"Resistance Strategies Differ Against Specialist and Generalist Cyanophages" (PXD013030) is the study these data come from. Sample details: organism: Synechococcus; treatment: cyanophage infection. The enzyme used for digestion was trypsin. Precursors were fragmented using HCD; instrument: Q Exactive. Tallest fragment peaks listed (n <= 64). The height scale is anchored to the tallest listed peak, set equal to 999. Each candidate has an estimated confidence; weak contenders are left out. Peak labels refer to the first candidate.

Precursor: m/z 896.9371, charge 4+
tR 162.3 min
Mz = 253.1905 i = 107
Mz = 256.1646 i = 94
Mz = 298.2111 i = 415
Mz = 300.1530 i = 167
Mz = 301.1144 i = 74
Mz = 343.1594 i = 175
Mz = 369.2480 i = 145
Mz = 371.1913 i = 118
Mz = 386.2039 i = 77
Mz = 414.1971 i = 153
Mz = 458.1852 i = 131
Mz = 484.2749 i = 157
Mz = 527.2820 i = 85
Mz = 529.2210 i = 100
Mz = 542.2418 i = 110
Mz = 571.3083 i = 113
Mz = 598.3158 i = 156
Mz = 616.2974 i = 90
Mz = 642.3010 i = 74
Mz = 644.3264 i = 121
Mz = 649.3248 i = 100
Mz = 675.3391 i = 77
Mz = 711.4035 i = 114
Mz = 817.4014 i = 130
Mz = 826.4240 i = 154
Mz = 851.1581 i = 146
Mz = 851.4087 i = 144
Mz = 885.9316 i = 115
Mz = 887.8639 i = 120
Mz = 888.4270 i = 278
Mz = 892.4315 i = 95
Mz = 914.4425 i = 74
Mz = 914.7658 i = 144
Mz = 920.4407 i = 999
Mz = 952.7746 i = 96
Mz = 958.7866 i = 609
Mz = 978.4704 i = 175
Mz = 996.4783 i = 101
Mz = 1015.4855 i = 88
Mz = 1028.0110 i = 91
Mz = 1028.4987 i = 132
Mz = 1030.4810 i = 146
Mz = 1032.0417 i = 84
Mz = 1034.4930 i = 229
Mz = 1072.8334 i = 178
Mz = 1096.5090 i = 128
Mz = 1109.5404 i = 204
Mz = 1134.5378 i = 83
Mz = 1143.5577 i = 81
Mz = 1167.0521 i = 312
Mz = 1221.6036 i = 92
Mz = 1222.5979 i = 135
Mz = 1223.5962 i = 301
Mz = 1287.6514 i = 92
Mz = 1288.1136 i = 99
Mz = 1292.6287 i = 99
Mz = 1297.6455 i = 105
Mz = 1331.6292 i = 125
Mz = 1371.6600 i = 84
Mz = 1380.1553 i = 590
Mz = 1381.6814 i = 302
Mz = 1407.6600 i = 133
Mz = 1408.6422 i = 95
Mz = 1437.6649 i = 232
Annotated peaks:
  1287.6514 y12
  644.3264 y12++
  817.4014 y16++
  885.9316 y17++ +H
  978.4704 y19++ +NA
  1028.0110 y20++ +V
  1109.5404 y21++ +Y
  1167.0521 y22++ +D
  1223.5962 y23++ +I
  1288.1136 y24++ +E
  1331.6292 y25++ +S
  1380.1553 y26++ +P
  920.4407 y26+++
  1437.6649 y27++ +D
  958.7866 y27+++
  996.4783 y28+++ +I
  1015.4855 y29+++ +G
  1034.4930 y30+++ +G
  1072.8334 y31+++ +D
  1096.5090 y32+++ +A
  298.2111 b3 +LAL
  369.2480 b4 +A
  484.2749 b5 +D
  598.3158 b7 +GG
  711.4035 b8 +I
  826.4240 b9 +D
  1371.6600 y13-NH3
  892.4315 precursor-H2O++++
  256.1646 int ALA
  300.1530 int LAD
  301.1144 int AND
  343.1594 int DGGI
  371.1913 int ALAD
  542.2418 int PSEID
Peptide: LALADGGIDPSEIDYVNAHGTSTPANDKNETSAIK
Confidence in the match: 99%
Modifications: none | Elemental formula: C152H242N42O58 | Calculated mass: 3583.7278 Da | Mass error: -2.4 ppm | Intensity explained: 66% | Backbone bonds with an ion: 17 of 34